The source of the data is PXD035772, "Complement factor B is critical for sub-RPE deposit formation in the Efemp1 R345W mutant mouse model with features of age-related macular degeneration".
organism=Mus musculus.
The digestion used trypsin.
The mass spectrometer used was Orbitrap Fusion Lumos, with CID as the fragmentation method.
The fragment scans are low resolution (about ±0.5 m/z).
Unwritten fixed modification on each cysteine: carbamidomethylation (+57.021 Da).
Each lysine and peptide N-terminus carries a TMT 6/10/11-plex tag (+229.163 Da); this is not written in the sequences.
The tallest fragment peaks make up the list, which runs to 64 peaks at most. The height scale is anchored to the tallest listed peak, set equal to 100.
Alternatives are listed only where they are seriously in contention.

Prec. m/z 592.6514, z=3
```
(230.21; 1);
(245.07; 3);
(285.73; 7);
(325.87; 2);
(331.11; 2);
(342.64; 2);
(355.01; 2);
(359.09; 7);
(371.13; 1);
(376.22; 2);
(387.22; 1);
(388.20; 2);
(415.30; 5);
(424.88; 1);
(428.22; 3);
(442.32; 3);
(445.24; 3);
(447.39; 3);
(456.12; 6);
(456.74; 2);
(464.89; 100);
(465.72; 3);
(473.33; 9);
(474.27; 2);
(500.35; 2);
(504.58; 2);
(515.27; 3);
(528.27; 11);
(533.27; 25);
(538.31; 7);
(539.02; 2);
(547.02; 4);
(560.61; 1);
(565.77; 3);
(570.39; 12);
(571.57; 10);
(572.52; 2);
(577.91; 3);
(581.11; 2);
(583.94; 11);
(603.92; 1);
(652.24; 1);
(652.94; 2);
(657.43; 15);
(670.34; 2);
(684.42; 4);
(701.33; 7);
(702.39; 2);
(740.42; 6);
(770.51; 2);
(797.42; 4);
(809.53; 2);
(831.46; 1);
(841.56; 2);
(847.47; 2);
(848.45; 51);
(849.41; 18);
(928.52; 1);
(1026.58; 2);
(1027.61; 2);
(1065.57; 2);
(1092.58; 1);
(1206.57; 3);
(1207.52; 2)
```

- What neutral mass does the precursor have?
  By the relation M = (m/z − 1.00728) × 3, M is 1774.932 Da.

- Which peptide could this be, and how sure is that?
  EDQVFPM[+15.9949]NPPK
Est. probability: 0.99

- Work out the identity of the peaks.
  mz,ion
464.89,y6(2+)
848.45,b5
849.41,b5 M+1
570.39,y3
473.33,y2
701.33,b4
285.73,y3(2+)
359.09,b1
684.42,y4
1206.57,b8
1207.52,b8 M+1
376.22,y1
474.27,b2
702.39,b4 M+1
831.46,y5
928.52,y6

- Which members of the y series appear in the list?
  y1, y2, y3, y4, y5 and y6.

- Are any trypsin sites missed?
  None were missed.